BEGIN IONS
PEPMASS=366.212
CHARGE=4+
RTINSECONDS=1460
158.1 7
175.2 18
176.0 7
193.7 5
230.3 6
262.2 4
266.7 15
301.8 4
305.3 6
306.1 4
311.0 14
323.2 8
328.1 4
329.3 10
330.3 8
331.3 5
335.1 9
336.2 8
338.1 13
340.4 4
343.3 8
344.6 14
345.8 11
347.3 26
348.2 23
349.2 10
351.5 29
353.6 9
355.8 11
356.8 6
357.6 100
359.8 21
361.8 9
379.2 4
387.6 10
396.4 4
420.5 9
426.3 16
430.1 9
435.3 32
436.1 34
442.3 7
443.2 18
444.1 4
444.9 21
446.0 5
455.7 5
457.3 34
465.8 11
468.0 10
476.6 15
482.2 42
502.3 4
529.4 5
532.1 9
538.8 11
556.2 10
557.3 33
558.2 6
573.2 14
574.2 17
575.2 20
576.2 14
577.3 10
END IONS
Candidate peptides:
#1 [+229.1629]-RPQYRPPYR [very high, 98%]
Modified residues: a TMT 6/10/11-plex tag on the N-terminus
Monoisotopic mass: 1460.8204 Da
Explained intensity: 15%
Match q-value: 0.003
Protein: Y-box-binding protein 3 (Ybx3, Q9JKB3)
Location: 217-225
Organism: Mus musculus
Order not fixed by the main ion series: P2-Q3
Fragment annotation: y1 (175.2); y4 2+ (266.7); y2 (338.1); y5 2+ (344.6); y6 2+ (426.3); y3 (435.3); b5 2+ (465.8); y8 2+ (538.8)

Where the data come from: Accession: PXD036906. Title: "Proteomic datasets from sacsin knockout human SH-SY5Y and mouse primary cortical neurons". Biological source: Mus musculus. The peptides come from proteins digested with trypsin. The experiment used CID for fragmentation. MS2 resolution: low (0.5 m/z tolerance).